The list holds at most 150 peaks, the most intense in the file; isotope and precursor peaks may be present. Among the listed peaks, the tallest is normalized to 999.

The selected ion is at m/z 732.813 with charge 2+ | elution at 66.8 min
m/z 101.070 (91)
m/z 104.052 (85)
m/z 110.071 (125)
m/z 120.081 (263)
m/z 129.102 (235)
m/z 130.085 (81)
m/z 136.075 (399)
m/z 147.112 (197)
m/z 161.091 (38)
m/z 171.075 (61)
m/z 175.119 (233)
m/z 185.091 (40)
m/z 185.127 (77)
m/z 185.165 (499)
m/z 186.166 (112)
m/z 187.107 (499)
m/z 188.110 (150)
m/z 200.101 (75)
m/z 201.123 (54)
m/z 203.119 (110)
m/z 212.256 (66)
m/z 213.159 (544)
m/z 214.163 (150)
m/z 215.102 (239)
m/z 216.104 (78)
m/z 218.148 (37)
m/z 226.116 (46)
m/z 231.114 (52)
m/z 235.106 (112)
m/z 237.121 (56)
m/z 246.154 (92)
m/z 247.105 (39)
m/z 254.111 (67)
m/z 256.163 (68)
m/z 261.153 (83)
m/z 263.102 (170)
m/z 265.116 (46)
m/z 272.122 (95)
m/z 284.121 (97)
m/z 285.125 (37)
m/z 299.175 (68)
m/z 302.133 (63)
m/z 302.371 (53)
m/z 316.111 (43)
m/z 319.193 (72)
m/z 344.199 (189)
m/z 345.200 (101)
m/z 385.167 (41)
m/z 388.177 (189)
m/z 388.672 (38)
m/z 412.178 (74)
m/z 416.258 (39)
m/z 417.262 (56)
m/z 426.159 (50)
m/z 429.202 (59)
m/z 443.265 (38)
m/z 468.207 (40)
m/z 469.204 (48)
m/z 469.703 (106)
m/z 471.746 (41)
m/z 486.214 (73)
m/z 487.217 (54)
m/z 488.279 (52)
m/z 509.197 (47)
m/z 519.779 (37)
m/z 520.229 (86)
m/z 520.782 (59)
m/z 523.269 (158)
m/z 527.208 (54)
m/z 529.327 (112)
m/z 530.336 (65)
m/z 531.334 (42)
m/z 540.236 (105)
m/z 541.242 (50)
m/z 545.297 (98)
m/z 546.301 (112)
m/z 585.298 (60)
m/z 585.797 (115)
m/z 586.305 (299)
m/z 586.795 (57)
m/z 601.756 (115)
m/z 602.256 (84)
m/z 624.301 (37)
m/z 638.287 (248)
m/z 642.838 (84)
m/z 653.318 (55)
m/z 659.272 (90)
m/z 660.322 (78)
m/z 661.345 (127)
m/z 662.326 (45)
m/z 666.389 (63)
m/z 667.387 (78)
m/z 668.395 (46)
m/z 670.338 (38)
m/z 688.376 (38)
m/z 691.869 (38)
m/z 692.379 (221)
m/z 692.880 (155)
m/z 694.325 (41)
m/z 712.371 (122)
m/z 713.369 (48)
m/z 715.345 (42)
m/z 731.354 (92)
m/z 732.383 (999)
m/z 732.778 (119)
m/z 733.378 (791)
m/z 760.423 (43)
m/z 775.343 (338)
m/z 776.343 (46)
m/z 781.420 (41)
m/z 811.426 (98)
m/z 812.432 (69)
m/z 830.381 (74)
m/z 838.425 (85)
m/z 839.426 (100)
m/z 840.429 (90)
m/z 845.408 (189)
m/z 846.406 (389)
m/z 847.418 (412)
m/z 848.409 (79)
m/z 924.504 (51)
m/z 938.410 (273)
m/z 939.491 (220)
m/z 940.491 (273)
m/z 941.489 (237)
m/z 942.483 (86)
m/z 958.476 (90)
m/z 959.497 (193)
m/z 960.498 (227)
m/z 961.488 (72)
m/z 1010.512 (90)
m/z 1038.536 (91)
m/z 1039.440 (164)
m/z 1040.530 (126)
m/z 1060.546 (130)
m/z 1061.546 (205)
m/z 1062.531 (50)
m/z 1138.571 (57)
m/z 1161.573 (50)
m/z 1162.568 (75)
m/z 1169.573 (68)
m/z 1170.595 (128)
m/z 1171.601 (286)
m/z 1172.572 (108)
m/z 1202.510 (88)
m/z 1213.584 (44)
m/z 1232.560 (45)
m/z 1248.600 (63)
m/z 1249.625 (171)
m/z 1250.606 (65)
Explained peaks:
H immonium: 110.071
F immonium: 120.081
Y immonium: 136.075
y1: 175.119
a2: 235.106
b2: 263.102
y6 2+: 388.177
y6 2+ 13C: 388.672
b3: 426.159
y7 2+: 469.703
b4-H2O: 509.197
y8 2+: 520.229
y4: 523.269
b4: 527.208
y9 2+: 601.756
y9 2+ 13C: 602.256
y5: 638.287
y10 2+: 659.272
y6: 775.343
y6 13C: 776.343
y7: 938.410
y8: 1039.440
y9: 1202.510
Call: FDYTYHDNSFR [very high, 99%]
Mods: none | Molecular formula: C67H85N17O21 | Theoretical neutral mass: 1463.6106 Da | Bond coverage: 8 of 10 | Order taken from the database: N8-F10

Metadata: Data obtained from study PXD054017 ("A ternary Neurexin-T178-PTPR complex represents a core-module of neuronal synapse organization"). Organisms in this study: Mus musculus and Rattus norvegicus. The sample: material: brain membrane fraction; treatment: none (input membranes); method: Q Exactive HF-X, HCD top25. Digested with trypsin. Fragmentation was carried out by HCD.